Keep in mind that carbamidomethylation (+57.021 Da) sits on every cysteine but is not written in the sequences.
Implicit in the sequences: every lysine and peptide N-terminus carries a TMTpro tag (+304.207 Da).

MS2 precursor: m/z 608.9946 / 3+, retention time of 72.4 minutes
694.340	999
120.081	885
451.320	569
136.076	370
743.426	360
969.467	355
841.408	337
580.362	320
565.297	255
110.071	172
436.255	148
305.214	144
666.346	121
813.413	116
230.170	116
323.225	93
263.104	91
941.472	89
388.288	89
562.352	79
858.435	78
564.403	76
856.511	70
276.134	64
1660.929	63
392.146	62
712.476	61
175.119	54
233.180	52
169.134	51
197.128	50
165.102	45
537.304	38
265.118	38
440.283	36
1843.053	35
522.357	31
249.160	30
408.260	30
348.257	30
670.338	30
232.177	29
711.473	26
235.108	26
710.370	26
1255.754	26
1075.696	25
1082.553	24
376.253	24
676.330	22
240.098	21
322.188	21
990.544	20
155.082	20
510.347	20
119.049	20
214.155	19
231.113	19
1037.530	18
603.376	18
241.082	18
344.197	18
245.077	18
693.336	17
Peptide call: MEEFQIYEK
Confidence: 99%
Other candidates: none found
Modified residues: only the fixed ones | Formula: C71[13C]14H131N13[15N]4O24S | Precursor error: -0.3 ppm | Matched intensity: 75% | Bond coverage: 8 of 8 | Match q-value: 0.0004 | From protein: Guanine nucleotide exchange factor DBS (Mcf2l, Q63406) | Taxon: Rattus norvegicus | Precursor neutral mass: 1823.962 Da
What each peak is: 451.320 y1, 580.362 y2, 743.426 y3, 856.511 y4, 436.255 b1, 565.297 b2, 694.340 b3, 841.408 b4, 969.467 b5, 1082.553 b6, 562.352 y2-18, 676.330 b3-18, 408.260 a1, 537.304 a2, 666.346 a3, 813.413 a4, 941.472 a5, 276.134 internal FQ, 120.081 imm(F), 136.076 imm(Y), 305.214 whole tag

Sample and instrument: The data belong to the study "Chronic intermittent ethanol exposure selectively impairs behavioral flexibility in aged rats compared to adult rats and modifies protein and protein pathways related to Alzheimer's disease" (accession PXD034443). Source species: Rattus norvegicus. Conditions of this sample: material: hippocampus; time: young adult (8 weeks old at start); tmt mix: ethanol gavage and water gavage rats; fraction: 23. Cleaved with trypsin. The data come from Q Exactive HF.